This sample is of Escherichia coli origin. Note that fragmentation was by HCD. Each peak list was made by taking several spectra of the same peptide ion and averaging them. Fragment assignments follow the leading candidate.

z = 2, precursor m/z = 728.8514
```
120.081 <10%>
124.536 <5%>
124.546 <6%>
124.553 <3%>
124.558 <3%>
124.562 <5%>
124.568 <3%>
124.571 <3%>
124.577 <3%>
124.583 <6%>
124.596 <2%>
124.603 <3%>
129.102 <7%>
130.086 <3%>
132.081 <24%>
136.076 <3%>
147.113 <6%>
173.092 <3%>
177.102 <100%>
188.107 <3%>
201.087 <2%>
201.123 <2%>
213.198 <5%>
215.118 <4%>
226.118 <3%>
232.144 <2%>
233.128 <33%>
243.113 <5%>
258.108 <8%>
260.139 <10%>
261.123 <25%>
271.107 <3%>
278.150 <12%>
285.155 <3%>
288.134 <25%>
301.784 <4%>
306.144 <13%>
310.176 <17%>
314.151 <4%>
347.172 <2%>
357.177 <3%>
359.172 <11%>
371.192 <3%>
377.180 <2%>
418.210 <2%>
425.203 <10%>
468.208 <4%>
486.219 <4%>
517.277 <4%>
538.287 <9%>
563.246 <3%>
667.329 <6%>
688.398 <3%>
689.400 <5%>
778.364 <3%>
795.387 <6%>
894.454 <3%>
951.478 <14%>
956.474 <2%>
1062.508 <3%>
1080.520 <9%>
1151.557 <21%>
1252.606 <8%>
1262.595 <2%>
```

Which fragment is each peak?
ion	m/z
y1	147.113
y2	310.176
y3	425.203
y4	538.287
y5	667.329
y6	795.387
y7	894.454
y8	951.478
y9	1080.520
y10	1151.557
y11	1252.606
b2	306.144
b3	377.180
b5	563.246
y1-H2O	129.102
y1-NH3	130.086
y6-NH3	778.364
y9-H2O	1062.508
b2-H2O	288.134
b3-H2O	359.172
a1	177.102
a2	278.150
int(TA)	173.092
int(AE)	201.087
int(QE)	258.108
int(GVQ)	285.155
int(VQE)	357.177
int(QEI)	371.192
int(QEID)	486.219
F immonium	120.081
Y immonium	136.076

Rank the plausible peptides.
[Carbamidomethyl]-FTAEGVQEIDYK - confident

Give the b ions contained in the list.
b2, b3 and b5.

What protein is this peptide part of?
Small ribosomal subunit protein bS18 (rpsR, P0A7T7), residues 13 to 24.